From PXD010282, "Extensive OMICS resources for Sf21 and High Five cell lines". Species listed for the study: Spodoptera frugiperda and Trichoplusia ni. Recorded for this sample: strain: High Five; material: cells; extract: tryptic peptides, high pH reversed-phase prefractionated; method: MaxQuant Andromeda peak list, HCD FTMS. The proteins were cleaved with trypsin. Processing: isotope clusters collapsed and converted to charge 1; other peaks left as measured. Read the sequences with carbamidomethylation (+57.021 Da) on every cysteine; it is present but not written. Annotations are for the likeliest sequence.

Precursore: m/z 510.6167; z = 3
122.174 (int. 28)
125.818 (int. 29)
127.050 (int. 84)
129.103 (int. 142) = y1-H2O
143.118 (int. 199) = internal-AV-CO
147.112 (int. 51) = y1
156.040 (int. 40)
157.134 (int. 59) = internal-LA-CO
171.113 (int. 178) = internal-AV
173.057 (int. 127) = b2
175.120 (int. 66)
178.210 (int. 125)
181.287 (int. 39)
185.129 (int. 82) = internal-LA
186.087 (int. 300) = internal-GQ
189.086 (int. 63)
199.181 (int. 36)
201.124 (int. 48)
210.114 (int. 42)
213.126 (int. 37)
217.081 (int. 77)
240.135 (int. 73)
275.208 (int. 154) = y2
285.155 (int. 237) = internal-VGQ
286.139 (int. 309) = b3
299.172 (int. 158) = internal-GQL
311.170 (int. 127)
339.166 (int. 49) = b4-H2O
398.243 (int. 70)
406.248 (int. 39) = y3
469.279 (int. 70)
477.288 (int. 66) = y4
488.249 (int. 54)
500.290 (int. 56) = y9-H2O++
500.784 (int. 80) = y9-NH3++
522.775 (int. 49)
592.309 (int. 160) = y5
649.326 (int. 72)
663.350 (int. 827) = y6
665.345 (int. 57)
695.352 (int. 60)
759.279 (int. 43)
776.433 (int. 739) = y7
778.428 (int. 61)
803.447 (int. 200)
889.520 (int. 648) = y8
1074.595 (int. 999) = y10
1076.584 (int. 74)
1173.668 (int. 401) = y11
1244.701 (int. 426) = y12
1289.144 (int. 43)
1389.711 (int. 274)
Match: GDLAVGQLIADAMKK
Confidence: near certain
Chemical formula: C66H116N18O21S
Calculated mass: 1528.8283 Da
Matched intensity: 76%
Bonds covered: 12 of 14
Specificity: one end was not made by the enzyme
Order not shown by the fragments: G1-D2, G6-Q7